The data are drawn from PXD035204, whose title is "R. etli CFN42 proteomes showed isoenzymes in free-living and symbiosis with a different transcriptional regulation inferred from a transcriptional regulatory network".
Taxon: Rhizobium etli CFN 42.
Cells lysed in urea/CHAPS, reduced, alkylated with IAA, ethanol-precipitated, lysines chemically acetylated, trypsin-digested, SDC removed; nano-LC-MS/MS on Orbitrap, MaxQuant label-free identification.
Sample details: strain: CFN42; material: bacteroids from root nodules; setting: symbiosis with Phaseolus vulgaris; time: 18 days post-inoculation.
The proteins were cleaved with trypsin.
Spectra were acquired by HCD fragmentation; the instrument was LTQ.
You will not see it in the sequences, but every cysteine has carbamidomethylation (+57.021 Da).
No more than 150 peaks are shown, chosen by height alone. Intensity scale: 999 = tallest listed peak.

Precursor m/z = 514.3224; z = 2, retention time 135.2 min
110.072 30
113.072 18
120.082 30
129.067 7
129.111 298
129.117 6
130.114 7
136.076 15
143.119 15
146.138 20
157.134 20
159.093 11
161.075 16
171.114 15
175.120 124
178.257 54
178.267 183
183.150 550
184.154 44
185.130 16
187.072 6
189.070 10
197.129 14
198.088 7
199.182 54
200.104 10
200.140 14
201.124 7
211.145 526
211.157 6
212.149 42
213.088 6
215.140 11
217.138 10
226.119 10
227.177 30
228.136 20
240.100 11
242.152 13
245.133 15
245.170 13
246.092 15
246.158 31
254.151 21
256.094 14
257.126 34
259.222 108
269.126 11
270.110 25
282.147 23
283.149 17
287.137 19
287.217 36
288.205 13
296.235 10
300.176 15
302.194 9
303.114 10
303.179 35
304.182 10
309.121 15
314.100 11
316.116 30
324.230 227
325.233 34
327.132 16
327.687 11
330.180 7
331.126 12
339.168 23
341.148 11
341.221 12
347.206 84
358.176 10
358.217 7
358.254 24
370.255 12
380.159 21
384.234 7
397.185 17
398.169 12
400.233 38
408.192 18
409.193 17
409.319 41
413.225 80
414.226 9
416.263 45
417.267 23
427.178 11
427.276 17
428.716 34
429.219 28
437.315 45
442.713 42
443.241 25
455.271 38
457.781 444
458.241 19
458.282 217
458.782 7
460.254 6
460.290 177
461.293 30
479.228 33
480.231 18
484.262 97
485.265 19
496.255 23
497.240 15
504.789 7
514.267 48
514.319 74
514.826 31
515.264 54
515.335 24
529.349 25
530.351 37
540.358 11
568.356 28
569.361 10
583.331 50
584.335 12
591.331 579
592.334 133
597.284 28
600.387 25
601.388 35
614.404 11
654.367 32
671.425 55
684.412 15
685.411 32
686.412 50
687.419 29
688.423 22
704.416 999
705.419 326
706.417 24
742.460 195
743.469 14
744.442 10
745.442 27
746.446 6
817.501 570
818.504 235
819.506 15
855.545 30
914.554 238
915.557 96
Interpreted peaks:
175.120 → y1+ +R
246.158 → y2+ +A
347.206 → y3+ +T
460.290 → y4+ +L
591.331 → y5+ +M
704.416 → y6+ +I
817.501 → y7+ +I
914.554 → y8+ +P
457.781 → y8++
211.145 → b2+ +LP
324.230 → b3+ +I
437.315 → b4+ +I
568.356 → b5+ +M
330.180 → y3-NH3+
686.412 → y6-H2O+
183.150 → a2+
296.235 → a3+
409.319 → a4+
540.358 → a5+
514.319 → precursor++
197.129 → LT-H2O internal
199.182 → II-CO internal
215.140 → LT internal
217.138 → IM-CO internal
227.177 → II internal
245.133 → IM internal
358.217 → IIM internal
455.271 → PIIM internal
184.154 → a2+ iso1
212.149 → b2+ iso1
325.233 → b3+ iso1
458.282 → y8++ iso1
458.782 → y8++ iso2
461.293 → y4+ iso1
569.361 → b5+ iso1
592.334 → y5+ iso1
687.419 → y6-H2O+ iso1
688.423 → y6-H2O+ iso2
705.419 → y6+ iso1
706.417 → y6+ iso2
818.504 → y7+ iso1
819.506 → y7+ iso2
915.557 → y8+ iso1
ID: LPIIMLTAR
Estimated confidence: 0.60
Also possible: IPILMLTAR - 0.40
The I/L forms fit the peaks equally well.